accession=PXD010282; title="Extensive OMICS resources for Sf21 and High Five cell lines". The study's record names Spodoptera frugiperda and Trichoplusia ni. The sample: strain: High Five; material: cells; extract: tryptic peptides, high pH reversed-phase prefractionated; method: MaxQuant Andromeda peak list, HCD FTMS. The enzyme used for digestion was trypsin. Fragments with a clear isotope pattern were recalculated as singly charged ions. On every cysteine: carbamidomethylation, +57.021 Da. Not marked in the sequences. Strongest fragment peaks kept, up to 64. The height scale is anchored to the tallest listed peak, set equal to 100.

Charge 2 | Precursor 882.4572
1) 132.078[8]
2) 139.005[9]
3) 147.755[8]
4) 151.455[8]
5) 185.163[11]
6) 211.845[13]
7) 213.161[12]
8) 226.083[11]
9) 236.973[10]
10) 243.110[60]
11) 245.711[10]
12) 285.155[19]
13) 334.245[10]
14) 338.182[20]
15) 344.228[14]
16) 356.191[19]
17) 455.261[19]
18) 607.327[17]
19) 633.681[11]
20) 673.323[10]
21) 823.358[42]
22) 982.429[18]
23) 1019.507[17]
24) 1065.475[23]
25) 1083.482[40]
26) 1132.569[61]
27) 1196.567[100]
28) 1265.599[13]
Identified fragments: 607.327: y(6)+, 982.429: y(9)+, 1083.482: y(10)+, 1196.567: y(11)+, 213.161: b(2)+, 455.261: b(4)+, 1065.475: y(10)-H2O+, 1132.569: y(11)-CH4SO+, 185.163: a(2)+, 356.191: internal INQ
Peptide: VINQILTEMDGM[Oxidation]GAKK
Posterior probability: 0.85
Alternatives: something unlisted, probability 0.15
Modified residues: oxidation on M12
Intensity explained: 52%
Bonds covered: 6 of 15
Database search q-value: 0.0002
Observed mass: 1762.900 Da
Stretches of unproven order: V1-I2, N3-Q4, E8-D10, G11-K16